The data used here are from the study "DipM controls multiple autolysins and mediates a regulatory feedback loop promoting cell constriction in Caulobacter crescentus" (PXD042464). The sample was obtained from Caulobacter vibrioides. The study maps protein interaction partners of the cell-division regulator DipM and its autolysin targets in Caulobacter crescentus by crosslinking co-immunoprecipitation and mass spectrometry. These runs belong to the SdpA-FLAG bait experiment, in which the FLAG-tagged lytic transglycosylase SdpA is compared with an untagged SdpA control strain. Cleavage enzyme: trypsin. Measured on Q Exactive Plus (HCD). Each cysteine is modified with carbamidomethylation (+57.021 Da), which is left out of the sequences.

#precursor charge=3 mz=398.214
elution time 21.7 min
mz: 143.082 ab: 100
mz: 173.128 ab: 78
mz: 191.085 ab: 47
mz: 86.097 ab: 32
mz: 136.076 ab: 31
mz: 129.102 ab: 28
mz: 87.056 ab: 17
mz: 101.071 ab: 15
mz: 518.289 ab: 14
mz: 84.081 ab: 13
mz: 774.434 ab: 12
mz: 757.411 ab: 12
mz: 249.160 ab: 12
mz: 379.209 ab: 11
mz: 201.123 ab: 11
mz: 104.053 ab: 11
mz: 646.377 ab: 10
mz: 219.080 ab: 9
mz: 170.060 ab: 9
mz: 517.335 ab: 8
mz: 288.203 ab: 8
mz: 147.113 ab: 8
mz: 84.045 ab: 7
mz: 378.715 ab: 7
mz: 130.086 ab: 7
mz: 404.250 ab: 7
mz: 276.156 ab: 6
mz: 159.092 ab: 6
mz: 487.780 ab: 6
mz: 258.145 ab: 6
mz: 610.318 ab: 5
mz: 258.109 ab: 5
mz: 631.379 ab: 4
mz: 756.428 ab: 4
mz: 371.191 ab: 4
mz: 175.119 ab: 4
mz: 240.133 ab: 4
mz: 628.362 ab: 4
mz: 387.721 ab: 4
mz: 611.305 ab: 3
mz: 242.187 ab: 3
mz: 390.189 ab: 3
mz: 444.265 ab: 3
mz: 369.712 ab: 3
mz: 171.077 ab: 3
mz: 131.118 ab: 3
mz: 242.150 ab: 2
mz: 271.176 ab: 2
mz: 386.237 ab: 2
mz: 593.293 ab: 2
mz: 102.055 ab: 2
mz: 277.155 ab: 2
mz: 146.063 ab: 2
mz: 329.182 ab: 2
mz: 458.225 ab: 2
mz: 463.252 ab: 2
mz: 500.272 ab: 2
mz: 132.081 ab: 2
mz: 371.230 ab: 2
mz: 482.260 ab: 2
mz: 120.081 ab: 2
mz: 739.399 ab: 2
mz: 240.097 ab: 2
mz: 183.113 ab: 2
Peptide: SMSLQELKEK
Posterior probability: 99%
Molecular formula: C50H89N13O18S
Calculated mass: 1191.6169 Da
Cleavages seen: 8 of 9
Order taken from the database: S1-M2
Matched peaks:
  191.085 a2
  86.097 immonium L/I
  129.102 y1-H2O
  101.071 immonium Q
  84.081 immonium K-NH3
  774.434 y6
  757.411 y6-NH3
  379.209 y6-NH3^2
  104.053 immonium M
  646.377 y5
  219.080 b2
  517.335 y4
  147.113 y1
  84.045 immonium E-H2O
  378.715 y6-H2O^2
  130.086 y1-NH3
  404.250 y3
  276.156 y2
  487.780 y8^2
  258.145 y2-H2O
  756.428 y6-H2O
  371.191 int(LQE)
  628.362 y5-H2O
  387.721 y6^2
  444.265 y7^2
  386.237 y3-H2O
  102.055 immonium E
  329.182 int(SLQ)
  458.225 int(SLQE)
  500.272 int(ELKE)
  371.230 int(ELK)